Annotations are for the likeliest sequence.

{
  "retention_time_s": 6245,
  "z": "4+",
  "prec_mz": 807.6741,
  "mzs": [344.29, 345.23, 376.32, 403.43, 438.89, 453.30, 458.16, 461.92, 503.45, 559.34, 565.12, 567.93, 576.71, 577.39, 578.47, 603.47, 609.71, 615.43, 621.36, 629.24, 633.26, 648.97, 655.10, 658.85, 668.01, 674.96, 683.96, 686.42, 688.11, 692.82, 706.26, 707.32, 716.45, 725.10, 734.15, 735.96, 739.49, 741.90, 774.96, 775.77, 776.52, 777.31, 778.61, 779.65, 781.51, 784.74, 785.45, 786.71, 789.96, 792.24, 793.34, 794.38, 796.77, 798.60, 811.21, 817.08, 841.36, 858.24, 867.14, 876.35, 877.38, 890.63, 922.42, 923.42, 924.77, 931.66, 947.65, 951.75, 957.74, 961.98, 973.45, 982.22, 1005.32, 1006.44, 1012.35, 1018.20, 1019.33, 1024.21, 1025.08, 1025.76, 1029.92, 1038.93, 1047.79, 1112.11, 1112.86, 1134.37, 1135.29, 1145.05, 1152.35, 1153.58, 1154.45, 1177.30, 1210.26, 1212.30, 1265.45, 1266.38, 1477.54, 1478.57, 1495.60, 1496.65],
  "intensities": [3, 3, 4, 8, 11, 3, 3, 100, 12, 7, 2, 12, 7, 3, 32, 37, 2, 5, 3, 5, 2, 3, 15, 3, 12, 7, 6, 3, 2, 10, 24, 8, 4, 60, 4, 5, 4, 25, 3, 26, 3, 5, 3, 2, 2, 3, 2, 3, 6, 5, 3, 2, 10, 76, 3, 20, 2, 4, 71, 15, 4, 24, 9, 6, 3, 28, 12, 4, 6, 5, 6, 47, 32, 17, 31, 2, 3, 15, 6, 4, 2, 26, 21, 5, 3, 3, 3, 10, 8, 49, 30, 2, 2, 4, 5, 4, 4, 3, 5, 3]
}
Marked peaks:
* 922.42 = y5
* 461.92 = y5^2+
* 567.93 = y7^2+ +PD
* 603.47 = y8^2+ +A
* 668.01 = y9^2+ +E
* 725.10 = y10^2+ +N
* 798.60 = y11^2+ +F
* 867.14 = y12^2+ +H
* 578.47 = y12^3+
* 931.66 = y13^2+ +E
* 982.22 = y14^2+ +T
* 655.10 = y14^3+
* 692.82 = y15^3+ +L
* 1112.11 = y16^2+ +F
* 741.90 = y16^3+
* 345.23 = b1 +[+229.1629]-D
* 458.16 = b2 +I
* 559.34 = b3 +T
* 706.26 = b4 +F
* 876.35 = b6 +VA
* 438.89 = b6^2+
* 1005.32 = b7 +E
* 503.45 = b7^2+
* 1152.35 = b8 +F
* 1265.45 = b9 +L
* 1495.60 = b11 +TE
* 817.08 = b12^2+ +H
* 947.65 = b14^2+ +FN
* 1012.35 = b15^2+ +E
* 1047.79 = b16^2+ +A
* 1153.58 = b18^2+ +PD
* 890.63 = b13^2+ or y20^3+
* 1145.05 = b18-NH3^2+ or b18-H2O^2+
* 707.32 = b4 13C
* 877.38 = b6 13C
* 923.42 = y5 13C
* 1006.44 = b7 13C
* 1266.38 = b9 13C
* 1496.65 = b11 13C
Peptide: [+229.1629]-DITFVAEFLTEHFNEAPDLYNRK[+229.1629]
ID confidence: 0.99
Mods: a TMT 6/10/11-plex tag on the N-terminus and a TMT 6/10/11-plex tag on K23 | Theoretical neutral mass: 3226.6705 Da | Mass error: -1.0 ppm | Intensity explained: 74% | Bonds covered: 16 of 22 | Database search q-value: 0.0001 | Taxon: Mus musculus | Precursor neutral mass: 3226.667 Da

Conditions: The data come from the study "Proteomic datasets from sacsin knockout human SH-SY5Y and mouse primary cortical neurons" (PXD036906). The sample was obtained from Mus musculus. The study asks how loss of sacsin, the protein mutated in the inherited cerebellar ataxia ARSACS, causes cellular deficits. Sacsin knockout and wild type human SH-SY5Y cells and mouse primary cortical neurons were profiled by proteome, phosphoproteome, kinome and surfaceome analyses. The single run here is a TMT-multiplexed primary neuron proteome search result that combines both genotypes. The enzyme used for digestion was trypsin. The fragments were produced by CID. Fragments were measured at unit resolution, so match them within 0.5 m/z.